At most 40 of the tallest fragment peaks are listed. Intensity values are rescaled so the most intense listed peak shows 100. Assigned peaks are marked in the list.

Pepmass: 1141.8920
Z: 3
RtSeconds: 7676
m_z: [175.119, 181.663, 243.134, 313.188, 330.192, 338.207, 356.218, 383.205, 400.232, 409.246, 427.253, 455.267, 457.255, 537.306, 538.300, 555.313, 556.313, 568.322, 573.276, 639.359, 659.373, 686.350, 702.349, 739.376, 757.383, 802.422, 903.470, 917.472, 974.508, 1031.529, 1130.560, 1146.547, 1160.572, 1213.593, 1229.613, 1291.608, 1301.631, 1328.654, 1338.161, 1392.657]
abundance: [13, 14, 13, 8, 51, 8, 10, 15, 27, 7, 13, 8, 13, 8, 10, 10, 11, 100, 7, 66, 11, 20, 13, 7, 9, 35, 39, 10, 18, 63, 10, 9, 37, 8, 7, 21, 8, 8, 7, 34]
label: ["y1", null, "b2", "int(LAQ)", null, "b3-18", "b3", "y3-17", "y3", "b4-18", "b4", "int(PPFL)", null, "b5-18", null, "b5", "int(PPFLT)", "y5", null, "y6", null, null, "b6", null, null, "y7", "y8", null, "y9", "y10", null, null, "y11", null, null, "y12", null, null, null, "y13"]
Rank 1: ELLAQM(ox)PPFLTGGSMIETVTMEGATYAPAPQR (0.75); else ELLAQMPPFLTGGSM(ox)IETVTMEGATYAPAPQR (0.25)
Species: Mycobacterium tuberculosis
Observed mass: 3422.654 Da

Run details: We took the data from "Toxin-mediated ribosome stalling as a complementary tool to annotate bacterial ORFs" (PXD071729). The sample comes from Mycobacterium tuberculosis H37Rv. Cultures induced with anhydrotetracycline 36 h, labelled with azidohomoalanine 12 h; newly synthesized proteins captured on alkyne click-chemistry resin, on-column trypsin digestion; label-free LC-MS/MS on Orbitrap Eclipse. The sample was digested using trypsin. The instrument in this experiment was Orbitrap Eclipse.